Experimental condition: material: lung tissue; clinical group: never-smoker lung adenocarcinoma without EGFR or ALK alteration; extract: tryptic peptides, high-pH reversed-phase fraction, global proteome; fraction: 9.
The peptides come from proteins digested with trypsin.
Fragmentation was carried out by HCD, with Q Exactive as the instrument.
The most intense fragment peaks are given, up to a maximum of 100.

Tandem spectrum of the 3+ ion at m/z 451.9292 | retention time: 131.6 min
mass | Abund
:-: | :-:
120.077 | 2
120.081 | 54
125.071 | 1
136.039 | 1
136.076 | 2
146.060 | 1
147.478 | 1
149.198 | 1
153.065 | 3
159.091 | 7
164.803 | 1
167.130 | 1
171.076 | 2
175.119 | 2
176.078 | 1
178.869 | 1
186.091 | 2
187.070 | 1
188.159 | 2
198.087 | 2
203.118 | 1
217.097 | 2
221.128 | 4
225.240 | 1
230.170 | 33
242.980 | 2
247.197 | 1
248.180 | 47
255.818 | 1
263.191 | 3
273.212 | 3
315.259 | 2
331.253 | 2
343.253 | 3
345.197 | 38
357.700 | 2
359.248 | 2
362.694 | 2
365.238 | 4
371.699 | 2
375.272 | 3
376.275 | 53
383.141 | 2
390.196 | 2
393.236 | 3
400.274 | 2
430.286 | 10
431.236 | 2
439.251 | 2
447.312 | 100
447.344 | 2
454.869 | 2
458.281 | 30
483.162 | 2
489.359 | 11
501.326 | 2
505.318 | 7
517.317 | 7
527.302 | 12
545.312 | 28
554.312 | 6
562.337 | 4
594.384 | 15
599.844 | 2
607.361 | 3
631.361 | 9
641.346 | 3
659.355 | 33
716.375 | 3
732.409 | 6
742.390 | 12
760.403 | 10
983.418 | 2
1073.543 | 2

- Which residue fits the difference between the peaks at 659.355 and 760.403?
  Gap 101.048: threonine (T), residue mass 101.048.

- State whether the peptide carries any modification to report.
  Reportable modification: yes; a TMT 6/10/11-plex tag on the N-terminus and a TMT 6/10/11-plex tag on K8.

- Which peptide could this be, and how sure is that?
  [+229.1629]-DLSNTFAK[+229.1629] [high]

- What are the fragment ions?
  y1 +K[+229.1629] = 376.275, y2 +A = 447.312, y3 +F = 594.384, b1 +[+229.1629]-D = 345.197, b2 +L = 458.281, b3 +S = 545.312, b4 +N = 659.355, b5 +T = 760.403, y1-NH3 = 359.248, b3-H2O = 527.302, b4-H2O = 641.346, b5-H2O = 742.390, a2 = 430.286, a3 = 517.317, a4 = 631.361, a5 = 732.409, immonium F = 120.081, whole tag = 230.170